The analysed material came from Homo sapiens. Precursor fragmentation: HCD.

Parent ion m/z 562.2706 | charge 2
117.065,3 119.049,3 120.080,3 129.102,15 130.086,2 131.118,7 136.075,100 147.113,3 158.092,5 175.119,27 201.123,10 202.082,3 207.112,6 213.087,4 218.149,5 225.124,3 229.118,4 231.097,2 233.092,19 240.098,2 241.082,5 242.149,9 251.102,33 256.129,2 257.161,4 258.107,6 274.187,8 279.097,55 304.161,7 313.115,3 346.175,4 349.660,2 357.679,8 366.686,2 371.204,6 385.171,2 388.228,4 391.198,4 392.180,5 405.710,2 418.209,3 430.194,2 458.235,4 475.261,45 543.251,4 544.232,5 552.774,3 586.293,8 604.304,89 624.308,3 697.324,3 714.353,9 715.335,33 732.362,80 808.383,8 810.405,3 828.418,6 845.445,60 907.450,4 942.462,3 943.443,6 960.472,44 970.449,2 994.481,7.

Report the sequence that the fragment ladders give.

The neutral mass calculated from the precursor m/z 562.2706 and charge 2+ is 1122.527 Da.

y ladder, read from the C-terminal end, beginning with water plus a proton (19.018):
y1 175.119: +156.101 = R
y2 274.187: +99.068 = V
y3 388.228: +114.041 = N
y4 475.261: +87.033 = S
y5 604.304: +129.043 = E
y6 732.362: +128.058 = Q
y7 845.445: +113.083 = L/I
y8 960.472: +115.027 = D
From the last y ion to the intact peptide (MH+): 163.06 = Y

b ladder, starting at 1.007 for a proton, read from the N-terminus:
b2 279.097: +278.090 = perhaps D + Y, or F + M, or M + M(+15.99) (order unknown)
b3 392.180: +113.083 = L/I

Peptide matched to the spectrum: YDLQESNVR, computed mass 1122.531 Da. The ladders do not distinguish L from I.

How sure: near certain, 99%
Annotated peaks: 136.075 (immonium Y), 604.304 (y5), 732.362 (y6), 845.445 (y7), 279.097 (b2), 475.261 (y4), 960.472 (y8), 251.102 (a2), 715.335 (y6-NH3), 175.119 (y1), 201.123 (internal DL-CO), 242.149 (internal LQ), 714.353 (y6-H2O), 274.187 (y2), 586.293 (y5-H2O), 357.679 (y6-H2O++), 943.443 (y8-NH3), 371.204 (y3-NH3), 828.418 (y7-NH3), 258.107 (internal QE), 392.180 (b3), 158.092 (y1-NH3), 388.228 (y3), 458.235 (y4-NH3), 257.161 (y2-NH3), 229.118 (internal DL), 942.462 (y8-H2O), 202.082 (internal SN), 240.098 (internal QE-H2O), 430.194 (internal ESNV), 366.686 (y6++)